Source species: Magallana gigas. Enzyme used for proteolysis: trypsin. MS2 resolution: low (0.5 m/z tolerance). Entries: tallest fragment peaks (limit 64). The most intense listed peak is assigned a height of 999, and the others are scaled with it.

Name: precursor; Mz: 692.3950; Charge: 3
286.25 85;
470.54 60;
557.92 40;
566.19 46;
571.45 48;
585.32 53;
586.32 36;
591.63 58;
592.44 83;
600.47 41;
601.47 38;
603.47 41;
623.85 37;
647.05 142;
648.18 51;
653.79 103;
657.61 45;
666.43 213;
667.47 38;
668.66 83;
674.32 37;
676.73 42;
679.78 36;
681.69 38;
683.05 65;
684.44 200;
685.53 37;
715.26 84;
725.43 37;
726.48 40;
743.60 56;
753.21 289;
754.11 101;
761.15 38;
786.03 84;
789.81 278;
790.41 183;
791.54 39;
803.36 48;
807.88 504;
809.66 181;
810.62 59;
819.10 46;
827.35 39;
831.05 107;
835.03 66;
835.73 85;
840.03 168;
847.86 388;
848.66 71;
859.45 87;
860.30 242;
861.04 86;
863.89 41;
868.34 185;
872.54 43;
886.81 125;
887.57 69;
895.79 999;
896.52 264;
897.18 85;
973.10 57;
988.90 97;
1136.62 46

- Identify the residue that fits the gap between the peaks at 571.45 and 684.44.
  For a gap of 112.99, the match is leucine or isoleucine (L/I), with residue mass 113.08.

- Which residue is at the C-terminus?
  It is lysine (K).

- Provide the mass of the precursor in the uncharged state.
  Neutral mass = 3 × (m/z − 1.00728) = 2074.163 Da.

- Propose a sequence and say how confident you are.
  1. VWATLLVRPEFLFDIQK, probability 99%

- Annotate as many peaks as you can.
  286.25 is b(2) | 470.54 is b(8)++ | 571.45 is b(5) | 647.05 is y(10)++ | 666.43 is b(6)-H2O | 667.47 is b(6)-H2O M+1 | 684.44 is b(6) | 685.53 is b(6) M+1 | 753.21 is y(12)++ | 809.66 is y(13)++ | 835.73 is b(14)-H2O++ | 860.30 is y(14)++ | 895.79 is y(15)++ | 988.90 is y(16)++ | 1136.62 is y(9)

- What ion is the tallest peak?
  The peak at m/z 895.79 is assigned to y(15)++, which represents the last 15 residues (ATLLVRPEFLFDIQK), charge 2+.